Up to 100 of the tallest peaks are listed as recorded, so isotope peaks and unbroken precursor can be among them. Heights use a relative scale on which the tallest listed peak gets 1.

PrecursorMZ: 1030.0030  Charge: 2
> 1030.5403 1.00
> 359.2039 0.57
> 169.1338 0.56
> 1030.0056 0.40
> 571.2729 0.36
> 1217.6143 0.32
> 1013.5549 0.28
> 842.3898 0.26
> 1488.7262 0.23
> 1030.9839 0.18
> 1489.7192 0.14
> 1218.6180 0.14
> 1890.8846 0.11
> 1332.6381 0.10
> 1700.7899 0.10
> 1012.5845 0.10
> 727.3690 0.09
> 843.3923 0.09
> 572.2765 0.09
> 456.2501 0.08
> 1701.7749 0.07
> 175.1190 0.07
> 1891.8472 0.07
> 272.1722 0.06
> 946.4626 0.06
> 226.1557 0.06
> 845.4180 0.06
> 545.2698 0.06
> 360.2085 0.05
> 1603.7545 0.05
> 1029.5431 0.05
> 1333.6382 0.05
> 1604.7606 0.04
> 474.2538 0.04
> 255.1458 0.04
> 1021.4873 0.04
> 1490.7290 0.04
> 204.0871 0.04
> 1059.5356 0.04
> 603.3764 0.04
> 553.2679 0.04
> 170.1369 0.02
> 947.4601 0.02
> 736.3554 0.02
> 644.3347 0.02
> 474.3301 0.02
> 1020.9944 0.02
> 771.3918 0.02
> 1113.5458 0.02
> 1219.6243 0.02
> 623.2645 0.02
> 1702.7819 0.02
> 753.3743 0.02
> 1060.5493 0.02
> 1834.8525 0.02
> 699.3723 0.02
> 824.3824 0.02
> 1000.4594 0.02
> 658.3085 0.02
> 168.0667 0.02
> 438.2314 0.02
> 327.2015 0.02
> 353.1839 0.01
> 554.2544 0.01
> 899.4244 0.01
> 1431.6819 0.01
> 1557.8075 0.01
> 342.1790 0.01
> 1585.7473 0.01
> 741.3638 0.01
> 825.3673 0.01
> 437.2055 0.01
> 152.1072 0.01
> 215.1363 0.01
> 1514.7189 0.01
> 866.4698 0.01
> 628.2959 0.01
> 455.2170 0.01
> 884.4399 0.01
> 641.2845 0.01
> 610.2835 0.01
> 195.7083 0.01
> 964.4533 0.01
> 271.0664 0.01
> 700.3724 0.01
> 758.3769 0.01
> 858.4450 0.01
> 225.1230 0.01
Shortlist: {"(ac)-KGTENGVNGTLTSNVADSPR": "90%"}
Molecular formula: C83H139N27O34 | Precursor error: -3.1 ppm | Intensity explained: 37% | Backbone bonds with an ion: 11 of 19 | Organism: Homo sapiens | Residues the ladder does not order: K1-N8, A16-D17
Labelled peaks: 175.1190 = y1 | 255.1458 = y2-NH3 | 272.1722 = y2 | 342.1790 = y3-NH3 | 359.2039 = y3 | 360.2085 = y3 isotope | 545.2698 = y5 | 554.2544 = b5-H2O | 644.3347 = y6 | 741.3638 = y7-NH3 | 758.3769 = y7 | 824.3824 = b8-H2O | 825.3673 = b8-NH3 | 842.3898 = b8 | 843.3923 = b8 isotope | 845.4180 = y8 | 899.4244 = b9 | 946.4626 = y9 | 947.4601 = y9 isotope | 1000.4594 = b10 | 1020.9944 = precursor-H2O++ | 1021.4873 = precursor-NH3++ | 1030.0056 = precursor++ | 1059.5356 = y10 | 1113.5458 = b11 | 1217.6143 = y12 | 1218.6180 = y12 isotope | 1219.6243 = y12 2nd isotope | 1514.7189 = b15 | 1700.7899 = b17

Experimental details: Taxonomy: Homo sapiens. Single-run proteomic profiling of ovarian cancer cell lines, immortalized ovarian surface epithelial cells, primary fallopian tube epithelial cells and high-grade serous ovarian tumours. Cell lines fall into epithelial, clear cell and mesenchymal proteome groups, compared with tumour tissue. Sample conditions: material: cell line; strain: CAOV3. Proteolysis: trypsin. Fragmentation was carried out by HCD.